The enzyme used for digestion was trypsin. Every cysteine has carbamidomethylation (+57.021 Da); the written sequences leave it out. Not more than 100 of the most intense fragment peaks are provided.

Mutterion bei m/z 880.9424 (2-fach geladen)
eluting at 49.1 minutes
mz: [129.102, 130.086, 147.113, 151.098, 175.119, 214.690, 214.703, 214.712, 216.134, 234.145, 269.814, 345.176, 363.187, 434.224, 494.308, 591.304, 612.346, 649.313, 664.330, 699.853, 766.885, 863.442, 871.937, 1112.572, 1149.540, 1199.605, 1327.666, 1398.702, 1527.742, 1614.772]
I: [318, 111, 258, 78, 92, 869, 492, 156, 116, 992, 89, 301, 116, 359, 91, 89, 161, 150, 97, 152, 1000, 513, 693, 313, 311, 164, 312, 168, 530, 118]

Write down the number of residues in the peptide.
17 residues.

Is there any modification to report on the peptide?
No, nothing to report.

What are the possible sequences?
LDINRPSASSASQAESK [confident, 99%]

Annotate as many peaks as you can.
147.113 y1+, 234.145 y2+, 363.187 y3+, 434.224 y4+, 649.313 y6+, 1149.540 y12+, 766.885 y15++, 612.346 b5+, 1112.572 b11+, 1199.605 b12+, 1327.666 b13+, 664.330 b13++, 1398.702 b14+, 699.853 b14++, 1527.742 b15+, 1614.772 b16+, 129.102 y1-H2O+, 130.086 y1-NH3+, 216.134 y2-H2O+, 345.176 y3-H2O+, 591.304 b12-H2O++, 871.937 parent-H2O++